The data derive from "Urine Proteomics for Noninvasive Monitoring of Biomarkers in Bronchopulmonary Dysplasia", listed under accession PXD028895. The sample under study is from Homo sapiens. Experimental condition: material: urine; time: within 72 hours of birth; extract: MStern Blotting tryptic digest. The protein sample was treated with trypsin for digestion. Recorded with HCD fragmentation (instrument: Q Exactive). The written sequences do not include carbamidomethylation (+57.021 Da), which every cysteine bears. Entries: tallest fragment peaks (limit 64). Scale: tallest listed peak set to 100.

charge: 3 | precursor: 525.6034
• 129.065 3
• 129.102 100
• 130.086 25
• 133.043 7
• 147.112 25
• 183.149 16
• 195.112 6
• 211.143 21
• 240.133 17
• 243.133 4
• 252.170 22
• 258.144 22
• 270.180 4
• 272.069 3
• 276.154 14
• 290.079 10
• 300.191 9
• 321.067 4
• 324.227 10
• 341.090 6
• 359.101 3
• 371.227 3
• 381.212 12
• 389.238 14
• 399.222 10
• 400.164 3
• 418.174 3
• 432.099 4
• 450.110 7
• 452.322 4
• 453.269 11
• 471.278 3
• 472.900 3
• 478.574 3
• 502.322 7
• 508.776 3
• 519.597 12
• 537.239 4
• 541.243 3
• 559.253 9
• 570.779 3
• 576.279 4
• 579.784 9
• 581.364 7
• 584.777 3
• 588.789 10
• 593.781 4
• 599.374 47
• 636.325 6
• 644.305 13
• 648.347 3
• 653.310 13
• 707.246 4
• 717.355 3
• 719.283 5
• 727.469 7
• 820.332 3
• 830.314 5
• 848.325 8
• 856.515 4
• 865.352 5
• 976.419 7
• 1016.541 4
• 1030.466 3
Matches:
* [+27.9949]-LKECCEKPLLEK (prob. 0.85)
Elemental formula: C67H115N17O22S2 | Theoretical neutral mass: 1573.7844 Da | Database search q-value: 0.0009 | Source protein: Albumin (ALB, P02768) | Residues: 299-310 | Measured neutral mass: 1573.788 Da | Residues whose order the peaks leave open: none
Peak annotations:
• 129.065 3 (unknown)
• 129.102 100 (y1-H2O)
• 130.086 25 (y1-NH3)
• 133.043 7 (immonium C(cam))
• 147.112 25 (y1)
• 183.149 16 (internal-PL-CO)
• 195.112 6 (unknown)
• 211.143 21 (internal-PL)
• 240.133 17 (unknown)
• 243.133 4 (internal-LE)
• 252.170 22 (b2-H2O)
• 258.144 22 (y2-H2O)
• 270.180 4 (b2)
• 272.069 3 (internal-EC-H2O)
• 276.154 14 (y2)
• 290.079 10 (internal-EC)
• 300.191 9 (y5++)
• 321.067 4 (internal-CC)
• 324.227 10 (internal-PLL)
• 341.090 6 (unknown)
• 359.101 3 (unknown)
• 371.227 3 (a3)
• 381.212 12 (b3-H2O)
• 389.238 14 (y3)
• 399.222 10 (b3)
• 400.164 3 (internal-KEC-H2O)
• 418.174 3 (internal-KEC)
• 432.099 4 (internal-ECC-H2O)
• 450.110 7 (internal-ECC)
• 452.322 4 (internal-KPLL)
• 453.269 11 (internal-PLLE)
• 471.278 3 (unknown)
• 472.900 3 (unknown)
• 478.574 3 (y11+++)
• 502.322 7 (y4)
• 508.776 3 (y8++)
• 519.597 12 (p-H2O+++)
• 537.239 4 (b8++)
• 541.243 3 (b4-H2O)
• 559.253 9 (b4)
• 570.779 3 (unknown)
• 576.279 4 (unknown)
• 579.784 9 (y9-H2O++)
• 581.364 7 (y5-H2O)
• 584.777 3 (b9-H2O++)
• 588.789 10 (y9++)
• 593.781 4 (b9++)
• 599.374 47 (y5)
• 636.325 6 (unknown)
• 644.305 13 (y10-H2O++)
• 648.347 3 (unknown)
• 653.310 13 (y10++)
• 707.246 4 (unknown)
• 717.355 3 (y11++)
• 719.283 5 (b5)
• 727.469 7 (y6)
• 820.332 3 (a6)
• 830.314 5 (b6-H2O)
• 848.325 8 (b6)
• 856.515 4 (y7)
• 865.352 5 (unknown)
• 976.419 7 (b7)
• 1016.541 4 (y8)
• 1030.466 3 (unknown)